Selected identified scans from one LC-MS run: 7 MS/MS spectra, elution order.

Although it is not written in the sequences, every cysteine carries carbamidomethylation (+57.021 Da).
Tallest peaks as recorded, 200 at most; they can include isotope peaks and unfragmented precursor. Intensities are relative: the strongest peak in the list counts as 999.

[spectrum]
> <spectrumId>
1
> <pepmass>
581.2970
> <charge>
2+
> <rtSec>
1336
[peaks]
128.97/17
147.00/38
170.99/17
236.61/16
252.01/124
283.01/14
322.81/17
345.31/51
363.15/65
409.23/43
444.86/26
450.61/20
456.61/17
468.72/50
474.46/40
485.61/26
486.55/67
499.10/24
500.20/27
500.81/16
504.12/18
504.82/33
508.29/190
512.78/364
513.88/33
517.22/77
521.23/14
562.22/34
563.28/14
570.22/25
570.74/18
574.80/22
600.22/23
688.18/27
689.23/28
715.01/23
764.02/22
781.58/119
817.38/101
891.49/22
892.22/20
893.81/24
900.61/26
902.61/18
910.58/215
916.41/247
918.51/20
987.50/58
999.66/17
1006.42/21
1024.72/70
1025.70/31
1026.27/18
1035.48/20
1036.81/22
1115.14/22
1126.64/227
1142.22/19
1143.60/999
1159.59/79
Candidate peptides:
* HNEGHIEVVK, probability 99%
Bond coverage: 7 of 9
Residues whose order the peaks leave open: G4-I6
Labelled peaks: y_1 (147.00), y_3 (345.31), y_4 (474.46), y_7 (781.58), y_8 (910.58), y_9 (1024.72), y_9²⁺ (512.78), b_2 (252.01), b_6 (688.18), b_7 (817.38), b_8 (916.41), b_9²⁺ (508.29), b_3-H2O (363.15), a_9 (987.50), y_9 iso1 (1025.70)

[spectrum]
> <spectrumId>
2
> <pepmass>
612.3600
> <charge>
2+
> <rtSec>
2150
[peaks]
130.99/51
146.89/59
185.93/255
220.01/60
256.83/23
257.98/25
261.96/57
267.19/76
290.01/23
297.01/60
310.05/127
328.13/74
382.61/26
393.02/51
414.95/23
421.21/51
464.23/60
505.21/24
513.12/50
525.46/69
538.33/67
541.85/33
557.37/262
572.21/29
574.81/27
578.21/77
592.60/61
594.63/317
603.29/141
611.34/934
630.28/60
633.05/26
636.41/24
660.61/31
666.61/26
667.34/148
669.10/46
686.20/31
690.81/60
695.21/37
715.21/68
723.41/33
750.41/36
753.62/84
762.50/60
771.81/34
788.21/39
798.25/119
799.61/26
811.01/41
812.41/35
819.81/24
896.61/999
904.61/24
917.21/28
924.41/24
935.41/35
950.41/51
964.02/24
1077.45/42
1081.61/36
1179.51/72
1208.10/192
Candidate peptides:
* AAGKPLEPVVDK, probability 99%
Bond coverage: 5 of 11
Residues whose order the peaks leave open: G3-K4, P5-L6, P8-D11
Labelled peaks: y_5 (557.37), y_8 (896.61), y_10 (1081.61), b_4 (328.13), b_6 (538.33), b_7 (667.34), b_11 (1077.45), b_4-H2O (310.05), precursor-H2O²⁺ (603.29)

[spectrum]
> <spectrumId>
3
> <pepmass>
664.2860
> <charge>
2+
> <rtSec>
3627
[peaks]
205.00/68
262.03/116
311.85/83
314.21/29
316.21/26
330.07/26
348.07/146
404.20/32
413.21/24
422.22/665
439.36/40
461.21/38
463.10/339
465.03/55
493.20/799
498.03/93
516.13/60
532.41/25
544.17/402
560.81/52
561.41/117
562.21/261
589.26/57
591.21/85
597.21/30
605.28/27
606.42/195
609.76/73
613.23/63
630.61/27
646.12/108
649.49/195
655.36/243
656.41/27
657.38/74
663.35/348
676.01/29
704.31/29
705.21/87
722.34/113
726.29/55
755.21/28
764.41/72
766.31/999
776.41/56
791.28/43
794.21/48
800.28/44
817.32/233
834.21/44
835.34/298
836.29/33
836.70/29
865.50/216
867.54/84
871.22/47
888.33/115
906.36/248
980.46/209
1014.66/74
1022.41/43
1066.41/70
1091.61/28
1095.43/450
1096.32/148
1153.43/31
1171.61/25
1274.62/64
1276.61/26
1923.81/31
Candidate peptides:
* TMDDVCIACSR, probability 99%
Bond coverage: 9 of 10
Residues whose order the peaks leave open: T1-M2
Labelled peaks: y_2 (262.03), y_3 (422.22), y_4 (493.20), y_5 (606.42), y_6 (766.31), y_7 (865.50), y_8 (980.46), y_9 (1095.43), b_3 (348.07), b_4 (463.10), b_5 (562.21), b_6 (722.34), b_7 (835.34), b_8 (906.36), b_9 (1066.41), b_10 (1153.43), y_3-H2O (404.20), y_5-NH3 (589.26), b_3-H2O (330.07), b_5-H2O (544.17), b_6-H2O (704.31), b_6-NH3 (705.21), b_7-H2O (817.32), b_8-H2O (888.33), a_2 (205.00), precursor-H2O²⁺ (655.36), b_7 iso1 (836.29), y_9 iso1 (1096.32)

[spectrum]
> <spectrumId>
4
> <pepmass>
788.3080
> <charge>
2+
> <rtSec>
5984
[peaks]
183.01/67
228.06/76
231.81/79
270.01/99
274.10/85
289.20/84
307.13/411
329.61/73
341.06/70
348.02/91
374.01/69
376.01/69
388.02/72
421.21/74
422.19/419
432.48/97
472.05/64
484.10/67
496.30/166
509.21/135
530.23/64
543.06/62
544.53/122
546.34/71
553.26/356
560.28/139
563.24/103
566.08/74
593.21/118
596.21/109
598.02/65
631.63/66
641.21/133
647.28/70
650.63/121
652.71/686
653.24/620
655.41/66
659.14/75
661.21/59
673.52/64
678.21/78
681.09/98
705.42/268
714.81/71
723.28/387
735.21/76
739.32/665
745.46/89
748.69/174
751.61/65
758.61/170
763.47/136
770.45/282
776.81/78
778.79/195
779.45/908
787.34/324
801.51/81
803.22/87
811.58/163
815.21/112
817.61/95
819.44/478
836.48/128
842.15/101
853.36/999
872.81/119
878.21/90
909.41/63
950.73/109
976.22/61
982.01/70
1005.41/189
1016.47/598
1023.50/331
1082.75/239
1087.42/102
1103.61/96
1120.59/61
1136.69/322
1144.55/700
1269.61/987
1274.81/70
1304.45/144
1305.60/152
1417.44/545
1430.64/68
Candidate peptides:
* TGLCGAYNWMDCK, probability 99%
Bond coverage: 10 of 12
Residues whose order the peaks leave open: T1-G2, C12-K13
Labelled peaks: y_2 (307.13), y_3 (422.19), y_4 (553.26), y_5 (739.32), y_6 (853.36), y_7 (1016.47), y_8 (1087.42), y_8²⁺ (544.53), y_9 (1144.55), y_10 (1304.45), y_10²⁺ (652.71), y_11 (1417.44), b_6 (560.28), b_7 (723.28), b_9 (1023.50), b_11 (1269.61), y_2-H2O (289.20), b_7-H2O (705.42), b_8-H2O (819.44), b_9-H2O (1005.41), precursor-H2O²⁺ (779.45)

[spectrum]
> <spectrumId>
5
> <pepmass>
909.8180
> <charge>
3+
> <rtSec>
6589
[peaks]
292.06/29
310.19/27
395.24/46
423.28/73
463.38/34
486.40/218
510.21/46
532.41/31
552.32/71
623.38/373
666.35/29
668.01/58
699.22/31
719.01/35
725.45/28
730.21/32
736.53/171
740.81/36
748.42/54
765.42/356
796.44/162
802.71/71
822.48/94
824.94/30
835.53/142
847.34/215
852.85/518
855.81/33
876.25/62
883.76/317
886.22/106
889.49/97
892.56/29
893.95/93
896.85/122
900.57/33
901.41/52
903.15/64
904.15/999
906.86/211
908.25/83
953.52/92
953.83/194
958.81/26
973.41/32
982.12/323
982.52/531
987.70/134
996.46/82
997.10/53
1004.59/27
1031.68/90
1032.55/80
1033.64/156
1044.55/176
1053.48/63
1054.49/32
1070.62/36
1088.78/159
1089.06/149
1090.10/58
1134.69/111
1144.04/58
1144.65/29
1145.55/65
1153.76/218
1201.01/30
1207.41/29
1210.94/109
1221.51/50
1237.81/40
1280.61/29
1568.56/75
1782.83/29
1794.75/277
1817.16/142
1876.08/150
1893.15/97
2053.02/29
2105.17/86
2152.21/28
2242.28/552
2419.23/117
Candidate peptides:
* ATHLENVGNVVCVGGGTGVAVLHPITR, probability 99%
Bond coverage: 17 of 26
Residues whose order the peaks leave open: C12-V13, G14-V19, P24-R27
Labelled peaks: y_4 (486.40), y_5 (623.38), y_6 (736.53), y_7 (835.53), y_8 (906.86), y_14²⁺ (668.01), y_17²⁺ (847.34), y_18²⁺ (896.85), y_19²⁺ (953.83), y_20²⁺ (982.52), y_21²⁺ (1031.68), y_22²⁺ (1088.78), y_25³⁺ (852.85), y_26³⁺ (886.22), b_3 (310.19), b_4 (423.28), b_5 (552.32), b_6 (666.35), b_7 (765.42), b_8 (822.48), b_11 (1134.69), b_20 (1893.15), b_21²⁺ (996.46), b_22 (2105.17), b_22²⁺ (1053.48), b_23 (2242.28), y_8-NH3 (889.49), a_4 (395.24), y_9-H2O or b_21-H2O²⁺ (987.70), precursor-H2O³⁺ (904.15)

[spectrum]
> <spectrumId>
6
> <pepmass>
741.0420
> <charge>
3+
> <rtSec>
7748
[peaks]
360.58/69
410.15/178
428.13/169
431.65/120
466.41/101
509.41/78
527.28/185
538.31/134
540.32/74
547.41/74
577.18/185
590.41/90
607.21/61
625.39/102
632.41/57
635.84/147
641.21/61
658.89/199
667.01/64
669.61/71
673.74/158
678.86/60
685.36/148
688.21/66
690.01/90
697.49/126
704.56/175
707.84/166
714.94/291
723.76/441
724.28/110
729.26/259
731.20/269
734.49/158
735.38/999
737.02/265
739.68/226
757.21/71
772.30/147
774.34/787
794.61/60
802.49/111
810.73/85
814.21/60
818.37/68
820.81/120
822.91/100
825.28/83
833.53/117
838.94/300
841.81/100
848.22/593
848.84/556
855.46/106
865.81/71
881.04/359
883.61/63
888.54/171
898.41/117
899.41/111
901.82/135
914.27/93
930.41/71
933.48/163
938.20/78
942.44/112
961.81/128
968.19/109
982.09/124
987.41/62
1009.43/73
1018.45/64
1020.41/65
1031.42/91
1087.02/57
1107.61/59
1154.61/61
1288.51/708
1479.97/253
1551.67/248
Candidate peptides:
* SVVAAVFTGTGPYSFCTGGNTK, probability 90%
Bond coverage: 10 of 21
Residues whose order the peaks leave open: S1-V2, V3-A5, G9-T10, G11-C16, T17-G18, T21-K22
Labelled peaks: y_6 (577.18), y_12 (1288.51), y_14²⁺ (723.76), y_15²⁺ (774.34), y_16²⁺ (848.22), y_20²⁺ (1018.45), b_5 (428.13), b_6 (527.28), b_10 (933.48), b_16²⁺ (822.91), b_18²⁺ (901.82), b_19²⁺ (930.41), b_20²⁺ (987.41), y_11-H2O²⁺ (607.21), y_12-H2O²⁺ (635.84), y_14-H2O²⁺ (714.94), y_16-H2O²⁺ (838.94), b_5-H2O (410.15)

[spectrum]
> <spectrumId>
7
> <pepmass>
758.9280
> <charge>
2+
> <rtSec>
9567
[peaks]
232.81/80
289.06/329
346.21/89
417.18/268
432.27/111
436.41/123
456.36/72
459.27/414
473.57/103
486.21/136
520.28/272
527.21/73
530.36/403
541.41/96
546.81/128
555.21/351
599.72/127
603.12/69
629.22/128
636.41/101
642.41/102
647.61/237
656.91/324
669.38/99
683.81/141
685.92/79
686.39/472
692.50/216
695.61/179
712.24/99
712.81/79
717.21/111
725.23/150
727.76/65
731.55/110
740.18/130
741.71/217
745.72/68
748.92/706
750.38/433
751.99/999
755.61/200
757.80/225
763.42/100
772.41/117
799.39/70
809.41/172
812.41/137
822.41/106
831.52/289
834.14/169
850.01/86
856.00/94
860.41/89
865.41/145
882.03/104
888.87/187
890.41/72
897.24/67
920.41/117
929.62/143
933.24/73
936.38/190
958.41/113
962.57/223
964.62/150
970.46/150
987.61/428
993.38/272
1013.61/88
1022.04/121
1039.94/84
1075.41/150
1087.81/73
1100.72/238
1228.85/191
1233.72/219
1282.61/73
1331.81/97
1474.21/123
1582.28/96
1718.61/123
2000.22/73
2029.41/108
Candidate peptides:
* DLVQVYLGVIQNR, probability 99%
Bond coverage: 8 of 12
Residues whose order the peaks leave open: D1-Q4, N12-R13
Labelled peaks: y_2 (289.06), y_3 (417.18), y_4 (530.36), y_5 (629.22), y_6 (686.39), y_7 (799.39), y_8 (962.57), b_4 (456.36), b_5 (555.21), b_7 (831.52), b_9 (987.61), b_10 (1100.72), b_11 (1228.85), y_6-NH3 (669.38), b_9-NH3 (970.46), a_5 (527.21), precursor-H2O²⁺ (750.38)

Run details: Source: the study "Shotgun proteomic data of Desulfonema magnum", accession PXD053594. This sample is of Desulfonema magnum str. Montpellier origin. Conditions of this sample: material: cells; medium: 4-hydroxybenzoate; extract: whole-cell lysate, in-solution tryptic digest (shotgun). Digestion was done with trypsin. Acquired on Bruker Daltonics amaZon series. Fragments were measured at unit resolution, so match them within 0.5 m/z.